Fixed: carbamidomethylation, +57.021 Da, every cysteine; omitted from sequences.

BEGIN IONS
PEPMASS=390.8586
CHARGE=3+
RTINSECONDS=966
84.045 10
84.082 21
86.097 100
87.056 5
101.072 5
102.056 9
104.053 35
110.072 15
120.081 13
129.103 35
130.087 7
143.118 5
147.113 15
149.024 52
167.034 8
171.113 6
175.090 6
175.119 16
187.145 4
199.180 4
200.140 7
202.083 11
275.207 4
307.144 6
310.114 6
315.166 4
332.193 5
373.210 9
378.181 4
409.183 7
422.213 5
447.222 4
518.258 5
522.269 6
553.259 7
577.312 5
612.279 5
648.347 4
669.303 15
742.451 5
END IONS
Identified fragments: 147.11: y_1, 332.19: y_3, 447.22: y_4, 518.26: y_5, 310.11: b_3, 409.18: b_4, 522.27: b_5, 129.10: y_1-18, 130.09: y_1-17, 315.17: y_3-17, 84.08: immonium K-17, 86.10: immonium L/I, 87.06: immonium N, 104.05: immonium M, 110.07: immonium H
Best hit: N[Deamidated]HGVIMADANK, 98%
Modifications: deamidation on N1
Theoretical neutral mass: 1169.5499 Da
Explained intensity: 55%
Precursor neutral mass: 1169.554 Da
Stretches of unproven order: N1-G3, A9-N10

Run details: The protease used was trypsin. Fragmentation used: HCD.